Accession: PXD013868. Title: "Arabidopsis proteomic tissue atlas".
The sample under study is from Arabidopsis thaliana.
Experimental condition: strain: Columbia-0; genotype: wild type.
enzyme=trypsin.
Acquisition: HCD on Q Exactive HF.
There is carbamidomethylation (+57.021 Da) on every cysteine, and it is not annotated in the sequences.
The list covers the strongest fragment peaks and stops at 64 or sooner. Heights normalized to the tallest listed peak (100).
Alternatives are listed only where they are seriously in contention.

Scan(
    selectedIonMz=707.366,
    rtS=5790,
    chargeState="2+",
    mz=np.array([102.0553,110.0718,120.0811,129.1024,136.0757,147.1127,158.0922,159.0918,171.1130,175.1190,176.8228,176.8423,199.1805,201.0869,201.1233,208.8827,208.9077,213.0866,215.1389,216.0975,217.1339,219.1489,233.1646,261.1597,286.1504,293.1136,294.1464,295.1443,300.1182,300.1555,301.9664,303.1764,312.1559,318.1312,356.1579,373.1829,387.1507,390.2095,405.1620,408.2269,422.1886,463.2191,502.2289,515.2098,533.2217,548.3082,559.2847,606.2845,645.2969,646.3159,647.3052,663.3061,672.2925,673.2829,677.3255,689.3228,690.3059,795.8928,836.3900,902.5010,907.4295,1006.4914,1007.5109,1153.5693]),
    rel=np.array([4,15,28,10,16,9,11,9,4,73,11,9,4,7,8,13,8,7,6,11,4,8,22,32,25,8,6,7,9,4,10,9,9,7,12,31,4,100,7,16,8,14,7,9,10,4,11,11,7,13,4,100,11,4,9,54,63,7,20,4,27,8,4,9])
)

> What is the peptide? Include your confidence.
IFFVAW(kyn)SPDTAR - 90%

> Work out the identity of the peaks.
y1 +R 175.1190; y5 559.2847; y6 +S 646.3159; y7 +W(kyn) 836.3900; y8 +A 907.4295; y9 +V 1006.4914; y10 +F 1153.5693; b2 +IF 261.1597; b3 +F 408.2269; y1-NH3 158.0922; a2 233.1646; int(SPD) 300.1182; imm F 120.0811; imm W 159.0918

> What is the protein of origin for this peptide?
Actin-depolymerizing factor 3 (ADF3, Q9ZSK4), residues 85 to 96 (other genes whose proteins hold it: 1).

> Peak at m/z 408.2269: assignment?
The peak at m/z 408.2269 comes from b3, that is, the first 3 residues (IFF), charge 1+.

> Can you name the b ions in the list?
b2 and b3.